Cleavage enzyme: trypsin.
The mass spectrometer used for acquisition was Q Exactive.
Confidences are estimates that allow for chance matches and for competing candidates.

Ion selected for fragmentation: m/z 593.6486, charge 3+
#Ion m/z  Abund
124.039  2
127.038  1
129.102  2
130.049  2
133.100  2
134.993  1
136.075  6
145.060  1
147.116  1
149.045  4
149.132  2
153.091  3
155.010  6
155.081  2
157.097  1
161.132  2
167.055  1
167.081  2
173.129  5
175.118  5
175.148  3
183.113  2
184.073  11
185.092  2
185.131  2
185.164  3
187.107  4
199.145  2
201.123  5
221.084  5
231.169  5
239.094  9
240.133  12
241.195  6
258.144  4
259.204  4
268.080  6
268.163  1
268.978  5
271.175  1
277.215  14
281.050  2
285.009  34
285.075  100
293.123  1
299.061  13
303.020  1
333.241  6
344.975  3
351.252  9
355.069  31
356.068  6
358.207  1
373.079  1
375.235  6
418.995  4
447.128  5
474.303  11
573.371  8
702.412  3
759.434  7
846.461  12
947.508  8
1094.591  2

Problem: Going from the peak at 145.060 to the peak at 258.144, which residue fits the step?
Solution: Here the gap is 113.084, a match for leucine or isoleucine (L/I) with its residue mass of 113.084.

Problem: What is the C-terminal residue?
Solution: Residue: arginine (R).

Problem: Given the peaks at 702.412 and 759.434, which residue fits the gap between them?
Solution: The spacing comes out at 57.022. That corresponds to glycine (G), residue mass 57.021.

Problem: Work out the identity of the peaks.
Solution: 175.118 [y1 +R]; 375.235 [y3 +SL]; 474.303 [y4 +V]; 573.371 [y5 +V]; 702.412 [y6 +E]; 759.434 [y7 +G]; 846.461 [y8 +S]; 947.508 [y9 +T]; 1094.591 [y10 +F]; 145.060 [b2 +GS]; 258.144 [b3 +L]; 271.175 [y2-NH3]; 358.207 [y3-NH3]; 240.133 [b3-H2O]

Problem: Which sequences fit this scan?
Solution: GSLVSGPSFTSGEVVSLR (prob. 0.99)

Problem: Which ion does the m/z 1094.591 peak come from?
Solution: The peak at m/z 1094.591 comes from y10, that is, the last 10 residues (FTSGEVVSLR), charge 1+.